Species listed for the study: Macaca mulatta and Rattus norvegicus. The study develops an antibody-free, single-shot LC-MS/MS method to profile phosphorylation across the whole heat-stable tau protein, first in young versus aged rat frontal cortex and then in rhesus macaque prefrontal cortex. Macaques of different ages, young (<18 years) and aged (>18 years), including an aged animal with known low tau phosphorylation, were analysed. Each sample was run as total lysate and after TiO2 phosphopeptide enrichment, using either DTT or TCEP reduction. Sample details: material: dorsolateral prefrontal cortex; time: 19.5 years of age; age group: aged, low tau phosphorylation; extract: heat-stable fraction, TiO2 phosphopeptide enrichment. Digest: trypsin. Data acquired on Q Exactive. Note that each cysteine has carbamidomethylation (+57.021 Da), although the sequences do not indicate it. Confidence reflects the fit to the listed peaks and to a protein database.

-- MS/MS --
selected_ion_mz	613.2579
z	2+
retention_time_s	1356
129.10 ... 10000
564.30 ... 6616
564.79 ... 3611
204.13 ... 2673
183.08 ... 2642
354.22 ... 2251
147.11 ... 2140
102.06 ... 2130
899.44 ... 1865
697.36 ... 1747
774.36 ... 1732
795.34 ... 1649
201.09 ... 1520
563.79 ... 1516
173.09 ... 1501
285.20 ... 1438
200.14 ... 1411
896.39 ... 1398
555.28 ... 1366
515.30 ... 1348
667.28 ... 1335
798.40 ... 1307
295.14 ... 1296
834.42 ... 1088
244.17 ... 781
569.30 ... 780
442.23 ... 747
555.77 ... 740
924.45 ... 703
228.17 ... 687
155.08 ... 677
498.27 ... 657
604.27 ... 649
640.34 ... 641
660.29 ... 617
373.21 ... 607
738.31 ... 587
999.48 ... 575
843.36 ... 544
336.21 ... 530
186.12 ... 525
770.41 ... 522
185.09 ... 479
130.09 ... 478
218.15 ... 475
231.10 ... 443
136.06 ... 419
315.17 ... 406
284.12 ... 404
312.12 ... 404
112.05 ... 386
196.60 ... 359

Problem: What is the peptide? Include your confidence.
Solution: EAETGAANAS(ph)PK [99%]

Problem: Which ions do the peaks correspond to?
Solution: {"147.11": "y1", "244.17": "y2", "667.28": "y6", "738.31": "y7", "795.34": "y8", "896.39": "y9", "201.09": "b2", "129.10": "y1-18", "130.09": "y1-17", "498.27": "y5-98", "569.30": "y6-98", "640.34": "y7-98", "697.36": "y8-98", "798.40": "y9-98", "183.08": "b2-18", "312.12": "b3-18", "102.06": "a1", "173.09": "a2"}

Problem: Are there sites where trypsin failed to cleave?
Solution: Zero.

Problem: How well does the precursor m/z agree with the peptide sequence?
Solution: By calculation the m/z is 613.2585, which means an error of -0.9 ppm.

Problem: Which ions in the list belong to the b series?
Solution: b2.